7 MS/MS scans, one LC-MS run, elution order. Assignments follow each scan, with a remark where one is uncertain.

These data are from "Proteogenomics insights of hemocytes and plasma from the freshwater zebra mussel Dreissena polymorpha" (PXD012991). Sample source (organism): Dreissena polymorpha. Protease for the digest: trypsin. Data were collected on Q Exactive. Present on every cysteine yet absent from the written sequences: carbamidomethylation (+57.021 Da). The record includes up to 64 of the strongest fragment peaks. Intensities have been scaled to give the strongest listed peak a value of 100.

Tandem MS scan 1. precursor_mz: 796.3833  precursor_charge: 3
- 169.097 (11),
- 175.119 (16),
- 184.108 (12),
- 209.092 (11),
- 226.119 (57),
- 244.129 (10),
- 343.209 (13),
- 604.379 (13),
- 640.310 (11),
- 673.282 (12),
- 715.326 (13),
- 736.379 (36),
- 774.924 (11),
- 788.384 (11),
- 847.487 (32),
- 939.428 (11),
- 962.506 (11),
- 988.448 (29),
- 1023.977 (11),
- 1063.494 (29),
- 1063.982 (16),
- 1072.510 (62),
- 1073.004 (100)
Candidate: DKPASSSQDHKEDDGWTTVKR (90%)
Mods: none; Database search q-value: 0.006; Order not shown by the fragments: D1-K2, A4-D13, G15-W16, T17-K20
Assignments:
1073.004 y19^2+ 13C
1072.510 y19^2+
226.119 b2-H2O
847.487 y7
1063.494 y19-H2O^2+
1063.982 y19-NH3^2+
175.119 y1
604.379 y5
169.097 int(PA)
962.506 y8
1023.977 y18^2+
244.129 b2

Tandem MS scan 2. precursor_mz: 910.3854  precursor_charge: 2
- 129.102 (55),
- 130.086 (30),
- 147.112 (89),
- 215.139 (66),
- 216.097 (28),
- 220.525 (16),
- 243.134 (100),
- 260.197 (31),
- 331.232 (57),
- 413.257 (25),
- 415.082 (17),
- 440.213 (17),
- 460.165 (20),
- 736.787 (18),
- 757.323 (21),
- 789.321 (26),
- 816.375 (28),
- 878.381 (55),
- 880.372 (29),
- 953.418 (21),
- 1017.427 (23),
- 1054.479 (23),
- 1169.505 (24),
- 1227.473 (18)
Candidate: LESQEDTHGDDM(ox)DALK (90%)
Mods: oxidation on M12; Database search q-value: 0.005; Order not shown by the fragments: L1-E2, S3-T7, G9-D11, M12-D13
Assignments:
243.134 b2
147.112 y1
215.139 a2
331.232 y3
878.381 precursor-CH4SO^2+
129.102 y1-H2O
260.197 y2
130.086 y1-NH3
880.372 y8
816.375 y8-CH4SO
216.097 int(SQ)
789.321 y14^2+
1169.505 y11-CH4SO
1017.427 y9
1054.479 y10-CH4SO
757.323 y14-CH4SO^2+
460.165 int(SQED)
1227.473 b11
440.213 b4-H2O

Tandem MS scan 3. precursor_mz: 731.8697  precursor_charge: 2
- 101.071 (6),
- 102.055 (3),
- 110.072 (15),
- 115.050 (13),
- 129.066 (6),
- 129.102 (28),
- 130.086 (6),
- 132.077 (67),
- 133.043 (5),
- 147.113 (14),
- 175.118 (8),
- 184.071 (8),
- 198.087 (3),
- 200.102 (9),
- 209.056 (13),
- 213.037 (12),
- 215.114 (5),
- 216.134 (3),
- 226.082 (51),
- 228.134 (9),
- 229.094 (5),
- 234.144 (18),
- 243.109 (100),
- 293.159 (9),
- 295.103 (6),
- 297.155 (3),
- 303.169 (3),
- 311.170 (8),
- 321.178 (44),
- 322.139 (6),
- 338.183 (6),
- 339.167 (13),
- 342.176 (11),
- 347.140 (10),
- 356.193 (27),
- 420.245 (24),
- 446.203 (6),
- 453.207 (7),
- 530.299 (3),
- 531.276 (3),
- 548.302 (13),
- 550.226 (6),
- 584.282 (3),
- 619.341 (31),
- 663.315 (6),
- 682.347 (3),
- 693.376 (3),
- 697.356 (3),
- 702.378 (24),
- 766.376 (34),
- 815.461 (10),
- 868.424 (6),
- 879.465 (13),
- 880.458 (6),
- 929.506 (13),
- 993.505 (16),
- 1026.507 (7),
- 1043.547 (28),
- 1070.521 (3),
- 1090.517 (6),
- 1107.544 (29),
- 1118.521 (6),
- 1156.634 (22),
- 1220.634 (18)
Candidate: NQLNNIM(ox)AQVSSK (99%)
Mods: oxidation on M7; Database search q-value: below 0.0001; Order not shown by the fragments: N1-Q2
Assignments:
243.109 b2
226.082 b2-NH3
321.178 y3
766.376 y7
619.341 y6
1107.544 y10
129.102 y1-H2O
1043.547 y10-CH4SO
356.193 b3
420.245 y4
702.378 y7-CH4SO
1156.634 y11-CH4SO
234.144 y2
1220.634 y11
993.505 y9
147.113 y1
929.506 y9-CH4SO
548.302 y5
339.167 b3-NH3
879.465 y8
342.176 int(LNN)
815.461 y8-CH4SO
347.140 int(M(ox)AQ)
228.134 int(LN)
200.102 int(AQ)
453.207 b4-NH3
130.086 y1-NH3
101.071 immonium Q
1090.517 y10-NH3
338.183 b3-H2O
229.094 int(NN)
215.114 a2
584.282 b5
697.356 b6
216.134 y2-H2O
531.276 y5-NH3
530.299 y5-H2O
303.169 y3-H2O

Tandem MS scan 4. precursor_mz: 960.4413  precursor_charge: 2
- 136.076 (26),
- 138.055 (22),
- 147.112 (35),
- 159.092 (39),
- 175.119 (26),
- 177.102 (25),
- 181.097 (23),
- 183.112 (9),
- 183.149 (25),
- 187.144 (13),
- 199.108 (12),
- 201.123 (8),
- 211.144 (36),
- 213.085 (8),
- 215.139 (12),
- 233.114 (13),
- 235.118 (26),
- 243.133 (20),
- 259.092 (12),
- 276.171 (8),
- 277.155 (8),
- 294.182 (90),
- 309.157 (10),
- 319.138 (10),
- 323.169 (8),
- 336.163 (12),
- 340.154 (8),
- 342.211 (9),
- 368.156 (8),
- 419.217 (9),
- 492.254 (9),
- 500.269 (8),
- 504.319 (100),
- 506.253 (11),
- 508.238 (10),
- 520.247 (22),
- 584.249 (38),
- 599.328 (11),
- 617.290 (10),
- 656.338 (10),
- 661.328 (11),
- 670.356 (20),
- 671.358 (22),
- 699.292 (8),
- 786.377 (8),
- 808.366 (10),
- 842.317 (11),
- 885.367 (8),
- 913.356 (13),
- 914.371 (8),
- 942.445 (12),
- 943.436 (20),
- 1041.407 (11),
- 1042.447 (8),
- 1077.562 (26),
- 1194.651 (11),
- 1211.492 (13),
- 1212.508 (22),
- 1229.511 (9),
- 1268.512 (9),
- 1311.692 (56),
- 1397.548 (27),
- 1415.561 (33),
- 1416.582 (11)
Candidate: unidentified

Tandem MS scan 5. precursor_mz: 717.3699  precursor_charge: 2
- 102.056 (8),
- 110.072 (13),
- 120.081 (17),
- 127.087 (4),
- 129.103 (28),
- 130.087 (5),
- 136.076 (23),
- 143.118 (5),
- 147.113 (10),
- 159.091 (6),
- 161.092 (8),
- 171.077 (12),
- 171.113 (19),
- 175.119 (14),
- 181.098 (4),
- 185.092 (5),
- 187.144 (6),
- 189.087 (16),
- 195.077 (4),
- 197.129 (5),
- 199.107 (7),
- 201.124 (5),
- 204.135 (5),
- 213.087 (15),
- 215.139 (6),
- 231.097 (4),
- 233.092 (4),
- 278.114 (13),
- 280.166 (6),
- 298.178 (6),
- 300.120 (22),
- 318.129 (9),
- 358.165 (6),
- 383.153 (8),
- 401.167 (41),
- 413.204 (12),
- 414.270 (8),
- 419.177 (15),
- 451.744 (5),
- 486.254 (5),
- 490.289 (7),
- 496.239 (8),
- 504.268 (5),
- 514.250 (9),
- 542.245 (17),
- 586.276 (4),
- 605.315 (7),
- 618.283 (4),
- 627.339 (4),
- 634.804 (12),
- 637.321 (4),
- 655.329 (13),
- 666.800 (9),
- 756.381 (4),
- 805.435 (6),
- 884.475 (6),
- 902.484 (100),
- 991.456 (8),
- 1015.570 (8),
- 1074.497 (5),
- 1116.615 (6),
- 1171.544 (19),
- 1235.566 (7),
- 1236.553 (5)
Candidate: TSETIPSIDEITK (99%)
Mods: none; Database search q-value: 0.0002; Order not shown by the fragments: T1-S2, S7-I8, E10-T12
Assignments:
902.484 y8
401.167 b4-H2O
129.103 y1-H2O
300.120 b3-H2O
542.245 int(PSIDE)
189.087 b2
213.087 int(ET-H2O)
419.177 b4
655.329 int(PSIDEI)
413.204 int(PSID)
171.077 b2-H2O
147.113 y1
318.129 b3
514.250 b5-H2O
102.056 immonium E
1015.570 y9
161.092 a2
605.315 y5
490.289 y4
280.166 int(IPS-H2O)
215.139 int(TI)
187.144 int(TI-CO)
298.178 int(IPS)
805.435 y7
884.475 y8-H2O
1116.615 y10
451.744 y8^2+
130.087 y1-NH3
197.129 int(TI-H2O)
185.092 int(PS)
201.124 int(SI)
231.097 int(ET)

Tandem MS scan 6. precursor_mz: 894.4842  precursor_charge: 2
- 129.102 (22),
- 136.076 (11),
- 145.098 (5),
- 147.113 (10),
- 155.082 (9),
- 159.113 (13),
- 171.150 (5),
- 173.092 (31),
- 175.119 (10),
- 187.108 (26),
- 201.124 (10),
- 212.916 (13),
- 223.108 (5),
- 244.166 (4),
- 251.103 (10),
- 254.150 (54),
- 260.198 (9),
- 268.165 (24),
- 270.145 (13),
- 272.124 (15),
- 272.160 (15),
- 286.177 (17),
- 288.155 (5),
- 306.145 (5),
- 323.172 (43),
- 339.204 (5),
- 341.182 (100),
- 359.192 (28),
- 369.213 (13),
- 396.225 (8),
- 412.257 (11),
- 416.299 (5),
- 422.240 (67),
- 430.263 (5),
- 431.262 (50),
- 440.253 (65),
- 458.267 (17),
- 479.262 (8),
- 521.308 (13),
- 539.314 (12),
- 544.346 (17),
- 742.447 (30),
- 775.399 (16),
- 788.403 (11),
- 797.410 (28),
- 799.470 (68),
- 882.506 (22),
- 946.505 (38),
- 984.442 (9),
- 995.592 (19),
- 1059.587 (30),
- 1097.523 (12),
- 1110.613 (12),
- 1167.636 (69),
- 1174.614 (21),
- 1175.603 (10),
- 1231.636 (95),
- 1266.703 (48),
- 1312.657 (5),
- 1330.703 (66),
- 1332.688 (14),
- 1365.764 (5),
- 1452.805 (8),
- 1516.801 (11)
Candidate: ATVSVVGDIM(ox)GPTLGNLK (99%)
Mods: oxidation on M10; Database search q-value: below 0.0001; Order not shown by the fragments: A1-T2, P12-T13, G15-N16
Assignments:
341.182 b4-H2O
1231.636 y12
1167.636 y12-CH4SO
799.470 y8
1330.703 y13
440.253 b5-H2O
254.150 b3-H2O
431.262 y4
1266.703 y13-CH4SO
946.505 y9
173.092 b2
1059.587 y10
742.447 y7
359.192 b4
187.108 int(VS)
268.165 int(VSV-H2O)
882.506 y9-CH4SO
129.102 y1-H2O
1174.614 y11
995.592 y10-CH4SO
544.346 y5
286.177 int(VSV)
272.124 int(VGD)
272.160 b3
159.113 int(VS-CO)
270.145 int(TVS-H2O)
369.213 int(GPTL)
539.314 b6-H2O
1110.613 y11-CH4SO
1516.801 y15
147.113 y1
201.124 int(TV)
155.082 b2-H2O
260.198 y2
1452.805 y15-CH4SO
145.098 a2
288.155 int(TVS)
244.166 a3

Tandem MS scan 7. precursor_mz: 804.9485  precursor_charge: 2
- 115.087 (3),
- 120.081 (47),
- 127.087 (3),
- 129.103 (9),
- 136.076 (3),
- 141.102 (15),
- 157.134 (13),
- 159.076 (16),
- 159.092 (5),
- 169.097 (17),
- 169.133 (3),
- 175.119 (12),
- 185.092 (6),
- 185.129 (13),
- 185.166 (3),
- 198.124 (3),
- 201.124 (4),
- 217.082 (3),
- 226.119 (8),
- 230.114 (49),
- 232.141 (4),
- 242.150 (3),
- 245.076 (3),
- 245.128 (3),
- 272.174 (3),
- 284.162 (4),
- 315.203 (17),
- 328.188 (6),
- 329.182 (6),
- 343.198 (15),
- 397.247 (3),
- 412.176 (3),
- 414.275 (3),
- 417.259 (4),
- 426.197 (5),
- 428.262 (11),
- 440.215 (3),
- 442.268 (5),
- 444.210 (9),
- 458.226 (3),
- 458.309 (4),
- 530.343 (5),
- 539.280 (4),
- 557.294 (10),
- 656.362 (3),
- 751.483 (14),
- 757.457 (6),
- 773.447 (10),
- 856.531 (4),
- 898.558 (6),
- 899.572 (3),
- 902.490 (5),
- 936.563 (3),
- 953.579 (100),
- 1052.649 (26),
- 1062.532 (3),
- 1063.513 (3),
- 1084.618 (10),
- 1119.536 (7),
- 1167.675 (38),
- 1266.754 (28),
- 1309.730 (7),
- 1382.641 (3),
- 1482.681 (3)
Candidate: IWPQGEFPLIPVGR (99%)
Mods: none; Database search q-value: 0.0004; Order not shown by the fragments: I1-W2, P3-Q4, G5-E6, P8-I10, P11-V12
Assignments:
120.081 immonium F
751.483 y7
175.119 y1
428.262 y4
1084.618 y10
1309.730 y12
898.558 y8
159.092 immonium W
232.141 y2
272.174 a2
Looks chimeric with: TGAIVDVPVGLELLGR, 2+, precursor 804.97. Ions: b2 159.076, b3 230.114, b4 343.198, b5 442.268, y4 458.309, b6 557.294, b7 656.362, y7 757.457, y8 856.531, y9 953.579, y10 1052.649, y11 1167.675